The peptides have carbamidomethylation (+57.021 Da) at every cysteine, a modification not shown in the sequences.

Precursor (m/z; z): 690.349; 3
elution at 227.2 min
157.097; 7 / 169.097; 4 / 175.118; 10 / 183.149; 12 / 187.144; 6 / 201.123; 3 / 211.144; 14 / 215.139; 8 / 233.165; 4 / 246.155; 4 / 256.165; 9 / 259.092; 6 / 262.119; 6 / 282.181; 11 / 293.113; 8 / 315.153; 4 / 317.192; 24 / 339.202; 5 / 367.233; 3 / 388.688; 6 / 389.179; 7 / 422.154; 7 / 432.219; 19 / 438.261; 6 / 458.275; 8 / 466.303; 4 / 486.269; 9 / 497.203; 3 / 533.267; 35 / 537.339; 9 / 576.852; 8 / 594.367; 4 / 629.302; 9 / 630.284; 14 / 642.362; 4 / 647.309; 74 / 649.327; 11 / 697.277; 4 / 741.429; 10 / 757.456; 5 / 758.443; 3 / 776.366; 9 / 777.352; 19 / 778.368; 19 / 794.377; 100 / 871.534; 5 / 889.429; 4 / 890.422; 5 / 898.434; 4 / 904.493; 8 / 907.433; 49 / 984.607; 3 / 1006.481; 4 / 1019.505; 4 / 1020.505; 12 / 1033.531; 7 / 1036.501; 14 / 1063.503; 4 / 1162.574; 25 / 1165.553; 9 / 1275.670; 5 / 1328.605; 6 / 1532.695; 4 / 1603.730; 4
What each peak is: b2 (157.097), y1 (175.118), internal PL-CO (183.149), internal PL (211.144), y2 (246.155), b3 (256.165), internal EE (259.092), internal FN (262.119), internal PLA (282.181), internal YE (293.113), y6-H2O 2+ (315.153), y3 (317.192), internal PLAG (339.202), internal GVPL (367.233), y7-H2O 2+ (388.688), y7-NH3 2+ (389.179), internal YEE (422.154), y4 (432.219), b5 (466.303), internal PLAGF (486.269), internal GFYE (497.203), y5 (533.267), b6 (537.339), b7 (594.367), y6-H2O (629.302), y6-NH3 (630.284), y6 (647.309), b8 (741.429), y7-H2O (776.366), y7-NH3 (777.352), y7 (794.377), y16-H2O 2+ (898.434), b9 (904.493), y16 2+ (907.433), b10 (1033.531), y9 (1036.501), b11 (1162.574), y10 (1165.553), b12 (1275.670), y11 (1328.605), y13 (1532.695), y14 (1603.730)
Best candidate: VGVPLAGFYEEIFNTDAAR
Assignment confidence: 0.99
Elemental formula: C95H141N23O29; Share of listed intensity explained: 82%; Bonds covered: 16 of 18; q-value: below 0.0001; Order taken from the database: V1-G2, P4-L5

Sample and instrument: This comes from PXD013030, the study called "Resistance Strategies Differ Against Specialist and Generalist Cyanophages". The sample: organism: Synechococcus; treatment: uninfected. The digestion used trypsin. Instrument: Q Exactive (fragmentation by HCD).